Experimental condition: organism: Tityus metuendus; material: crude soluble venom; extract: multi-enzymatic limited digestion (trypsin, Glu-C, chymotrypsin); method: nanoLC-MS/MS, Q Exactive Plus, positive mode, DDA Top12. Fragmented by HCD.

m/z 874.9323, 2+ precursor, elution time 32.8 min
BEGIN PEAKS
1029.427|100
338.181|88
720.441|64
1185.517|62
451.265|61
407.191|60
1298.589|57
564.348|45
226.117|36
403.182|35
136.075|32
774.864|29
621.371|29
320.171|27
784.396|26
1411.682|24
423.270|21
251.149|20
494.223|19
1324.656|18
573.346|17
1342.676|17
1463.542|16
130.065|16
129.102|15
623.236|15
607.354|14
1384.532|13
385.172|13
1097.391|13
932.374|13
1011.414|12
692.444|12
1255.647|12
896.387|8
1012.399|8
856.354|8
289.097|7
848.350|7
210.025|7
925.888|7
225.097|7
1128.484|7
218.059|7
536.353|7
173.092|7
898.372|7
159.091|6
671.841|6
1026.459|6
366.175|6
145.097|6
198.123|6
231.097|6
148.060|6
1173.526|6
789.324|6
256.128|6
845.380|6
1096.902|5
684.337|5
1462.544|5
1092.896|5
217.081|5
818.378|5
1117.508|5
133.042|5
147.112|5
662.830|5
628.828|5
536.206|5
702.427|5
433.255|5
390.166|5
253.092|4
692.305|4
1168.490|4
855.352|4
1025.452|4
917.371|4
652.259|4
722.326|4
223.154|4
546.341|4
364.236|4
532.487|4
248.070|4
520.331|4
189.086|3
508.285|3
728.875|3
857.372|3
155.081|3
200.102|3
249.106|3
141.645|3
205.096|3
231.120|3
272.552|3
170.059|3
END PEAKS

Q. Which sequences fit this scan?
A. ISHLLGVPHDGESPQY
ID confidence: very high, 99%

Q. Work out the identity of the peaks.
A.
- 1029.427: y9
- 338.181: b3
- 720.441: b7
- 1185.517: y11
- 451.265: b4
- 407.191: y3
- 1298.589: y12
- 564.348: b5
- 226.117: internal PQ
- 136.075: Y immonium
- 774.864: y14^2
- 621.371: b6
- 320.171: b3-H2O
- 784.396: b15^2
- 1411.682: y13
- 423.270: a4
- 251.149: internal HL
- 494.223: y4
- 1324.656: b13-H2O
- 1342.676: b13
- 932.374: y8
- 1011.414: y9-H2O
- 692.444: a7
- 1255.647: b12
- 1012.399: y9-NH3
- 225.097: internal SH
- 1128.484: y10
- 536.353: a5
- 671.841: b13^2
- 198.123: internal PQ-CO
- 217.081: internal ES
- 818.378: y15^2
- 662.830: b13-H2O^2
- 536.206: internal PHDGE
- 702.427: b7-H2O
- 433.255: b4-H2O
- 390.166: y3-NH3
- 253.092: internal HD
- 1168.490: y11-NH3
- 223.154: internal HL-CO
- 546.341: b5-H2O
- 364.236: internal HLL
- 189.086: internal ES-CO

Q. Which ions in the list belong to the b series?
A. b3, b4, b5, b6, b7, b12, b13 and b15.